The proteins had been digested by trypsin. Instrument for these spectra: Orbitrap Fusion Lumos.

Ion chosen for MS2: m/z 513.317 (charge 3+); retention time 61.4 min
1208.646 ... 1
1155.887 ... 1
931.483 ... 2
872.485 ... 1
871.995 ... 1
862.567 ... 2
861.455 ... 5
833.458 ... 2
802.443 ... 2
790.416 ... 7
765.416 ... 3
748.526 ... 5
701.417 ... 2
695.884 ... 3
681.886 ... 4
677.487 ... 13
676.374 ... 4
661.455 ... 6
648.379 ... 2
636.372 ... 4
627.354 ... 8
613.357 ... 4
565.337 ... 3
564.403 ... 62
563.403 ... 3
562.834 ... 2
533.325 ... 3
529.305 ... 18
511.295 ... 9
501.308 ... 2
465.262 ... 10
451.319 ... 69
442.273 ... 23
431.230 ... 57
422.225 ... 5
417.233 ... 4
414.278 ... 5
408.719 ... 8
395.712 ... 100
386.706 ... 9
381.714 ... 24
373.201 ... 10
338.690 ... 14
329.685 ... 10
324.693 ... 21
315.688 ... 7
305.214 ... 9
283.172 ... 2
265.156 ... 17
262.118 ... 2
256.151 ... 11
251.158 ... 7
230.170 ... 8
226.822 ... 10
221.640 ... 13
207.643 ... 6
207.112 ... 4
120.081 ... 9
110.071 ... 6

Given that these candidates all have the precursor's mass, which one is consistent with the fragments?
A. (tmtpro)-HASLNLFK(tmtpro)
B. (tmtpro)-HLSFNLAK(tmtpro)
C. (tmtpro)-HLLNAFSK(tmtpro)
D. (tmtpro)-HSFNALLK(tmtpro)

Result: D, (tmtpro)-HSFNALLK(tmtpro). b and y ions matched in the spectrum: 3 for A, 3 for B, 3 for C and 15 for D.

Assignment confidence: 0.99
Explained peaks:
m/z 110.071: immonium H
m/z 120.081: immonium F
m/z 221.640: b1++
m/z 256.151: b2-H2O++
m/z 262.118: int(FN)
m/z 265.156: b2++
m/z 305.214: cleaved tag
m/z 329.685: b3-H2O++
m/z 338.690: b3++
m/z 386.706: b4-H2O++
m/z 395.712: b4++
m/z 414.278: a1
m/z 422.225: b5-H2O++
m/z 431.230: b5++
m/z 442.273: b1
m/z 451.319: y1
m/z 501.308: a2
m/z 511.295: b2-H2O
m/z 529.305: b2
m/z 564.403: y2
m/z 648.379: a3
m/z 676.374: b3
m/z 677.487: y3
m/z 748.526: y4
m/z 790.416: b4
m/z 833.458: a5
m/z 861.455: b5
m/z 862.567: y5